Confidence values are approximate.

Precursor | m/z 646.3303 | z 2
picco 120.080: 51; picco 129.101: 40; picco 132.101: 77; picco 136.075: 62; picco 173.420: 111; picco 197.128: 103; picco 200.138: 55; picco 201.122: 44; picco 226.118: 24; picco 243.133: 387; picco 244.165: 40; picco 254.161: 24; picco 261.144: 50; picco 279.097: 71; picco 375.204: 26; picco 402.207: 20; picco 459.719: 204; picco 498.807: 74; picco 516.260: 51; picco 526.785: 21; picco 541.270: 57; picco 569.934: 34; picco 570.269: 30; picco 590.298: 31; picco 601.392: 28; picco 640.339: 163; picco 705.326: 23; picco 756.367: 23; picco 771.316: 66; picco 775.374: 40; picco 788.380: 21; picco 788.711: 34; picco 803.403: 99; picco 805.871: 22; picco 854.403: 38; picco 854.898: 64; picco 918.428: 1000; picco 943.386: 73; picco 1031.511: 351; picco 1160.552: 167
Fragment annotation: 918.428 (b8) | 243.133 (y2-18) | 1031.511 (b9) | 459.719 (b8^2+) | 1160.552 (b10) | 640.339 (b6) | 803.403 (b7) | 132.101 (y1) | 279.097 (YD internal) | 136.075 (Y immonium) | 541.270 (b5) | 516.260 (b9^2+) | 261.144 (y2) | 254.161 (b2) | 402.207 (b7^2+)
Call: RPTGEVYDIEI (0.99)
Modifications: none; Elemental formula: C57H90N14O20; Calculated mass: 1290.6456 Da; Matched intensity: 71%; Bond coverage: 7 of 10; Protein match: Alpha-2-HS-glycoprotein (AHSG, P12763); Protein positions: 72-82; Protein's organism: Bos taurus; Precursor neutral mass: 1290.646 Da; Order not shown by the fragments: R1-P2, T3-E5

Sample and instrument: This one is from Homo sapiens. The study tests whether conditioned medium from human adipose-derived mesenchymal stromal cells promotes fibrosis resolution in vitro, and whether cytokine priming of the cells enhances this effect. The secreted proteome of resting and cytokine-primed stromal cell conditioned medium from four donors was profiled by label-free LC-MS/MS. Experimental condition: strain: adipose-derived mesenchymal stromal cells; material: conditioned medium; treatment: none (resting); extract: proteins retained on 3 kDa filter. The sample was digested using trypsin. Measurements were performed with Orbitrap Fusion as the instrument.